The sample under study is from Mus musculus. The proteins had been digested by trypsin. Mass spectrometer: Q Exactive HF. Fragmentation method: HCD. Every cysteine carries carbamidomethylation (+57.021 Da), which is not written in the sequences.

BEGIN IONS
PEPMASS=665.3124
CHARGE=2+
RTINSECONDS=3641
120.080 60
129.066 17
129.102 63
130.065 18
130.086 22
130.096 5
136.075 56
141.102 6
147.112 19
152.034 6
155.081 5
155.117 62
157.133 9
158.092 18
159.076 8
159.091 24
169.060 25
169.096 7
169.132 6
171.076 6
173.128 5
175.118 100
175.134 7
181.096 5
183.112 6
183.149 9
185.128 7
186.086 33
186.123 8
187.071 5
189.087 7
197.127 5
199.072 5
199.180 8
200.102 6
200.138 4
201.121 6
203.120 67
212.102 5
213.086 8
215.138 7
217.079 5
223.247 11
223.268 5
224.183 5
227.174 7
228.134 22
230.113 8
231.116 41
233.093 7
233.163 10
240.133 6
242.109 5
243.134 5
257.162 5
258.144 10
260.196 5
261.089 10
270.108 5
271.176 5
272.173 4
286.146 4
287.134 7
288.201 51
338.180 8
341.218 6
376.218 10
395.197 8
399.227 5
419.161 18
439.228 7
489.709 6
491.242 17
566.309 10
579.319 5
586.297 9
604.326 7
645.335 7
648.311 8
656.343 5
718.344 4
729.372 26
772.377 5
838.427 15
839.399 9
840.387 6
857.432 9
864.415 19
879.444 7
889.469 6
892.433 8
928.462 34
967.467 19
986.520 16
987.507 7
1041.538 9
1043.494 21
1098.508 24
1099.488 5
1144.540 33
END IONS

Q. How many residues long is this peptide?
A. 11 residues in total.

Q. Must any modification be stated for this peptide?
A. No, nothing to report.

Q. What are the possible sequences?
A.
- GQTDAQYMFLR (very high, 99%)

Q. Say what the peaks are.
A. 120.080 imm(F); 136.075 imm(Y); 158.092 a2; 169.060 b2-NH3; 175.118 y1; 186.086 b2; 270.108 b3-NH3; 271.176 y2-NH3; 287.134 b3; 288.201 y2; 566.309 y4; 729.372 y5; 857.432 y6; 928.462 y7; 1043.494 y8; 1144.540 y9